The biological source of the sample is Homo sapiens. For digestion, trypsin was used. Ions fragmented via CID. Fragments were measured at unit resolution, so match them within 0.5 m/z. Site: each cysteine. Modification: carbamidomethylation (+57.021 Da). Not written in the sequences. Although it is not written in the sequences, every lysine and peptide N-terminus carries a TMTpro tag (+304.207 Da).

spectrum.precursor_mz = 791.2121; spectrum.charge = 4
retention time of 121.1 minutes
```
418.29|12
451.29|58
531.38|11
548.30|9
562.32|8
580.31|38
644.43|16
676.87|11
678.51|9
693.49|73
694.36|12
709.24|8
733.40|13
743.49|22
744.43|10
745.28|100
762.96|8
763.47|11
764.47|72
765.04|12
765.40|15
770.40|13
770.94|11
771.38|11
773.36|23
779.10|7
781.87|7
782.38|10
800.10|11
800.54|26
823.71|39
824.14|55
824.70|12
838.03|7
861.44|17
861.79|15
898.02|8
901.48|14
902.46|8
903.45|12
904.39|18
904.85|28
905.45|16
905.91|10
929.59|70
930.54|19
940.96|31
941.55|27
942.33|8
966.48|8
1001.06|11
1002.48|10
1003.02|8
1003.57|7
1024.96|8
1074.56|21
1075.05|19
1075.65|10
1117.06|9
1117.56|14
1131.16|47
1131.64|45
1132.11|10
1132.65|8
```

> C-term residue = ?
K, lysine.

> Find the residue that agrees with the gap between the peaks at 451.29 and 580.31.
The distance between the peaks is 129.02, which fits the residue mass of glutamate (E), 129.04.

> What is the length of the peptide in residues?
It has 25 residues.

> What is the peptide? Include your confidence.
ILIVGEPGFGQGSHLAPAVIHALEK, very strong, 99%

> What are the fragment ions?
418.29,b1
451.29,y1
531.38,b2
562.32,y2-H2O
580.31,y2
644.43,b3
676.87,y10²⁺
693.49,y3
694.36,y3 isotope
733.40,y11²⁺
743.49,b4
744.43,b4 isotope
745.28,y19³⁺
764.47,y4
800.54,b5
824.14,b22³⁺
901.48,y5
902.46,y5 isotope
929.59,b6
930.54,b6 isotope
940.96,b16²⁺
966.48,y16²⁺
1024.96,b18²⁺
1074.56,b19²⁺
1117.56,y19²⁺
1131.16,b20²⁺

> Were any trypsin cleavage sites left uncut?
There are none.